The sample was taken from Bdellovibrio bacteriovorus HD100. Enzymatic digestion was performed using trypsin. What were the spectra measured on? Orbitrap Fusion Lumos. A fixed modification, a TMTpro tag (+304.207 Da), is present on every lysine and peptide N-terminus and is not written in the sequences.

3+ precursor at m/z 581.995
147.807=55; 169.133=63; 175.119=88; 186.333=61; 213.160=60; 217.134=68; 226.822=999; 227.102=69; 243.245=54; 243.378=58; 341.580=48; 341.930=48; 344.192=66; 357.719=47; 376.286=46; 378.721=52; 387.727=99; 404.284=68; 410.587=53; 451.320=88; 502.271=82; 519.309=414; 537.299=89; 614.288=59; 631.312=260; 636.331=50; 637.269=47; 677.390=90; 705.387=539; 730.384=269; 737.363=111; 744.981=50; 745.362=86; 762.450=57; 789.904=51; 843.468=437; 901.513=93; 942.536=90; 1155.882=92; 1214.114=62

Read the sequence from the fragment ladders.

The neutral mass of the precursor (m/z 581.995, 3+) is 1742.963 Da.

y ladder (C-terminus first), start = water + proton (19.018):
y1 175.119: +156.101 = R
y ion 502.271: +327.152 = a gap, left open
y ion 631.312: +129.041 = E
y ion 730.384: +99.072 = V
y ion 843.468: +113.084 = L/I
y ion 942.536: +99.068 = V
From the last y ion up to MH+: 801.43 = a gap, left open

The b ladder begins at 1.007 (a proton) and is read from the N-terminus:
b1 404.284: +403.277 = V with the terminal +304.21
b2 519.309: +115.025 = D
b3 705.387: +186.078 = W
b5 901.513: +196.126 = a gap, perhaps P + V

Joining the ladders at b 705.387 and y 942.536: 97.05 = P

These singly charged ions give only part of the sequence: VDWPVLVE[327.152 Da]R. I and L are not distinguished.

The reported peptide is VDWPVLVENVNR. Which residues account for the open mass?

- NVN: calculated 327.154, observed 327.152
The peptide's calculated mass is 1742.964 Da.

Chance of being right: 0.99
Annotation: y1 (175.119) | internal-VL (213.160) | a1 (376.286) | b1 (404.284) | y4 (502.271) | b2 (519.309) | y5-NH3 (614.288) | y5 (631.312) | a3 (677.390) | b3 (705.387) | y6 (730.384) | y7 (843.468) | b5 (901.513) | y8 (942.536)